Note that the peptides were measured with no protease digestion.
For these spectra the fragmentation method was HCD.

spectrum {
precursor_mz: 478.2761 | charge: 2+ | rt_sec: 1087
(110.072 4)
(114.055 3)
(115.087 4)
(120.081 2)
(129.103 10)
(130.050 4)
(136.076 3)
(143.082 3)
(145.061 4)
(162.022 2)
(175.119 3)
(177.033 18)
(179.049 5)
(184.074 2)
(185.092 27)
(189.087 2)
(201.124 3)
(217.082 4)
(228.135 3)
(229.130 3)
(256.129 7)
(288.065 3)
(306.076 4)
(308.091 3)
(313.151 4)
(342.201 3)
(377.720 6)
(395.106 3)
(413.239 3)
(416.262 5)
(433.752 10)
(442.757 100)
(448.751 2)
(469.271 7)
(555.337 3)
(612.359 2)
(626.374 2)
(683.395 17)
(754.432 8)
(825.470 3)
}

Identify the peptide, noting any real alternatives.
#1 [+42.0106]-AAAGARGLRA (confidence 99%)

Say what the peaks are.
[(114.055, "b1"), (185.092, "b2"), (228.135, "a3"), (229.130, "y2-NH3"), (256.129, "b3"), (313.151, "b4"), (342.201, "y7-NH3^2"), (377.720, "y8-NH3^2"), (413.239, "y9-NH3^2"), (416.262, "y4"), (433.752, "b9^2"), (469.271, "precursor-H2O^2"), (555.337, "y5-NH3"), (626.374, "y6-NH3"), (683.395, "y7-NH3"), (754.432, "y8-NH3"), (825.470, "y9-NH3")]

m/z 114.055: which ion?
m/z 114.055 = b1; the first residue (A), charge 1+.

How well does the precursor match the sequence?
Theory gives m/z 478.2752; the error is then +1.8 ppm.

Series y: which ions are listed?
y4.